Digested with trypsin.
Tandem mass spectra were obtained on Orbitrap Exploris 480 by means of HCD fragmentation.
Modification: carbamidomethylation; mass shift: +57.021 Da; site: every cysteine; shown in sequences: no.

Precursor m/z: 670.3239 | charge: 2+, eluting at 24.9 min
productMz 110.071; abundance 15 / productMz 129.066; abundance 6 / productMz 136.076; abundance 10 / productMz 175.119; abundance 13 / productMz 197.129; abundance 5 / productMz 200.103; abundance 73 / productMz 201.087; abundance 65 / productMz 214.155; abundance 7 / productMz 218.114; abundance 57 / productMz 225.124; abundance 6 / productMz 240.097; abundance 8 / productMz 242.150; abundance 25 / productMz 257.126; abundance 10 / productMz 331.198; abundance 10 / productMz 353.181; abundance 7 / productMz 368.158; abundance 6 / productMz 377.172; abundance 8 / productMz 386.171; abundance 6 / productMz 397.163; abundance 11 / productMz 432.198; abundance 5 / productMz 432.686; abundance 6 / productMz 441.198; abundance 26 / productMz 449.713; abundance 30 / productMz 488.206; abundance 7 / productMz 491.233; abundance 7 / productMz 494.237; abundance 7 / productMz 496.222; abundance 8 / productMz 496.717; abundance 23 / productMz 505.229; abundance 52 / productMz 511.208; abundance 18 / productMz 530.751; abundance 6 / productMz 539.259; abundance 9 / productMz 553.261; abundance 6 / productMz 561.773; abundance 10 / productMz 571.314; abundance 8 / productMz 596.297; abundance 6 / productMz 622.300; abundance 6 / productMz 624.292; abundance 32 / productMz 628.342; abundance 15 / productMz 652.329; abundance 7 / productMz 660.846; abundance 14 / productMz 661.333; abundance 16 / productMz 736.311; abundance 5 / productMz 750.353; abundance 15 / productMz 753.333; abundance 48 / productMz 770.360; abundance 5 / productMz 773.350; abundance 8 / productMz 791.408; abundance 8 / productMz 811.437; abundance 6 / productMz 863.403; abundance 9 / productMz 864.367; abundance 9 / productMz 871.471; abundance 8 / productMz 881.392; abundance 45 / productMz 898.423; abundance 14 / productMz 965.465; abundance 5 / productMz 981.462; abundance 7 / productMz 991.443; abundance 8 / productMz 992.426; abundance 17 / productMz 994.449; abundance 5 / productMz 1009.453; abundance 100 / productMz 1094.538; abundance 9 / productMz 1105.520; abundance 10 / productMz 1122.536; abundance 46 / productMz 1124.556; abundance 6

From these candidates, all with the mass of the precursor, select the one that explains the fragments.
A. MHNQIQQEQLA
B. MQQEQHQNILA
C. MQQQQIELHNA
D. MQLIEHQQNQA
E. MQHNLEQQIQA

Option: E; peptide: MQHNLEQQIQA. The matched b and y ions number 5 for A, 0 for B, 0 for C, 3 for D and 13 for E.

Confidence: very strong, 99%
Fragment matches:
  218.114 y2 +QA
  331.198 y3 +I
  397.163 b3 +MQH
  511.208 b4 +N
  624.292 b5 +L
  753.333 b6 +E
  377.172 b6^2
  881.392 b7 +Q
  441.198 b7^2
  1009.453 b8 +Q
  505.229 b8^2
  1122.536 b9 +I
  561.773 b9^2
  200.103 y2-H2O
  201.087 y2-NH3
  811.437 y7-H2O
  596.297 y10-NH3^2
  736.311 b6-NH3
  864.367 b7-NH3
  432.198 b7-H2O^2
  432.686 b7-NH3^2
  991.443 b8-H2O
  992.426 b8-NH3
  496.222 b8-H2O^2
  496.717 b8-NH3^2
  553.261 b9-NH3^2
  981.462 a8
  1094.538 a9
  214.155 int(QI-CO)
  242.150 int(QI)
  257.126 int(QQ)
  494.237 int(HNLE)
  110.071 imm(H)